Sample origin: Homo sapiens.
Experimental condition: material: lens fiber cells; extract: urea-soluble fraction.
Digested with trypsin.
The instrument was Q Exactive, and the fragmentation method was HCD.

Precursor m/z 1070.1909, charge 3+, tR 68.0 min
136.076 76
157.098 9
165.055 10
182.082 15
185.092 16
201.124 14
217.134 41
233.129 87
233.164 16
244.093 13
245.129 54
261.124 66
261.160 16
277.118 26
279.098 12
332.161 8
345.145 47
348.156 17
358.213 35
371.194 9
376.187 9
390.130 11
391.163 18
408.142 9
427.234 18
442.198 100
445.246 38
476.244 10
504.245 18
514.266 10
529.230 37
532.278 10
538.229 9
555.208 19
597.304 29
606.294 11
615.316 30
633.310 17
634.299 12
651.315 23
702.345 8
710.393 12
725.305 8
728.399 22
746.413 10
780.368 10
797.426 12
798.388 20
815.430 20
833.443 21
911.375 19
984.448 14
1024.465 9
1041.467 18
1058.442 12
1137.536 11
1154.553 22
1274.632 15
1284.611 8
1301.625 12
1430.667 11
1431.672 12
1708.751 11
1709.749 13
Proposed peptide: LFDQFFGEGLFEYDLLPFLSSTISPYY, 99%
PTMs: none
Calculated monoisotopic mass: 3207.5369 Da
Precursor mass error: +4.4 ppm
Share of listed intensity explained: 53%
Bond coverage: 16 of 26
Protein: Alpha-crystallin A chain (CRYAA, P02489)
Position in protein: 22-48
Organism: Homo sapiens
Observed mass: 3207.551 Da
Cleavage: one end was not made by the enzyme
Labelled peaks: {"136.076": "imm Y", "182.082": "y1", "233.164": "a2", "244.093": "int. GEG", "261.160": "b2", "345.145": "y2", "348.156": "int. SPY", "358.213": "int. LPF", "376.187": "b3", "390.130": "int. EYD-H2O", "391.163": "int. FDQ", "408.142": "int. EYD", "442.198": "y3", "445.246": "int. PFLS", "504.245": "b4", "529.230": "y4", "532.278": "int. PFLSS", "538.229": "int. FDQF", "555.208": "int. FEYD", "633.310": "b5-H2O", "651.315": "b5", "780.368": "b6-H2O", "798.388": "b6", "984.448": "b8", "1041.467": "b9", "1137.536": "b10-NH3", "1154.553": "b10", "1274.632": "y11", "1301.625": "b11", "1430.667": "b12", "1431.672": "b12 13C", "1708.751": "b14", "1709.749": "b14 13C"}